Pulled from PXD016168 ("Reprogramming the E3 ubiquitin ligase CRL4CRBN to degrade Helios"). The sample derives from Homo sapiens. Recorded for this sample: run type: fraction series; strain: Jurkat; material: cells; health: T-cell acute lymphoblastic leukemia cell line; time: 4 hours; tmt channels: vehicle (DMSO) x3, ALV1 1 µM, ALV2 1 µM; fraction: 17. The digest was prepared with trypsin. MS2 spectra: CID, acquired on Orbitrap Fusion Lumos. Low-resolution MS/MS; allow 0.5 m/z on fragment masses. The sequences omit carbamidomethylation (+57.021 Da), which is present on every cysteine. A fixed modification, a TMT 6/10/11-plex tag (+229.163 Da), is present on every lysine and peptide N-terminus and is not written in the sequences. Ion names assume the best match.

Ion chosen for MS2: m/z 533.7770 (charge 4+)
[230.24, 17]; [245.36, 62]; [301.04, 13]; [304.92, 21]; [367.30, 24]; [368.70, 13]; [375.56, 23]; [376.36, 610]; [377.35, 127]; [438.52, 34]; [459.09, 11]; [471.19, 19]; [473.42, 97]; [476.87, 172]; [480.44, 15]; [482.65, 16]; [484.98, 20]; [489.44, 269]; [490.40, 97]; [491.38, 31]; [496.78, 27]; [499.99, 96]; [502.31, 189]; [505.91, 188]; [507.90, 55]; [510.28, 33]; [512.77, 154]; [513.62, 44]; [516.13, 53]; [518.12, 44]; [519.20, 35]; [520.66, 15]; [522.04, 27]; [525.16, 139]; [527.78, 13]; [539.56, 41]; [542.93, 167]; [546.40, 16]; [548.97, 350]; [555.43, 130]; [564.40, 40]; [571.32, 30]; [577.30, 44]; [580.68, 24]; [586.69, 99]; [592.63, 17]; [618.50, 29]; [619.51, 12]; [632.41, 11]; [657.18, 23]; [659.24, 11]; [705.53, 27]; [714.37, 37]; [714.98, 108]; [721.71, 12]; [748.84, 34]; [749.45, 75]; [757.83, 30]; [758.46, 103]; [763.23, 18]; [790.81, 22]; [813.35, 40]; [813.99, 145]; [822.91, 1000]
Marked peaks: 376.36 y1 | 489.44 y2 | 618.50 y3 | 548.97 y7^2 | 367.30 b1 | 714.37 b9^2 | 476.87 b9^3 | 757.83 b10^2 | 505.91 b10^3 | 377.35 y1 isotope | 490.40 y2 isotope | 619.51 y3 isotope
Call: HIQQYHM[Oxidation]EDSEIK, almost certain, 99%
Modifications: oxidation on M7 | Mass error: +0.7 ppm | Matched intensity: 35% | Cleavages seen: 6 of 12 | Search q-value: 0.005 | Taxon: Homo sapiens | Observed mass: 2131.079 Da | Order taken from the database: I2-H6, M7-D9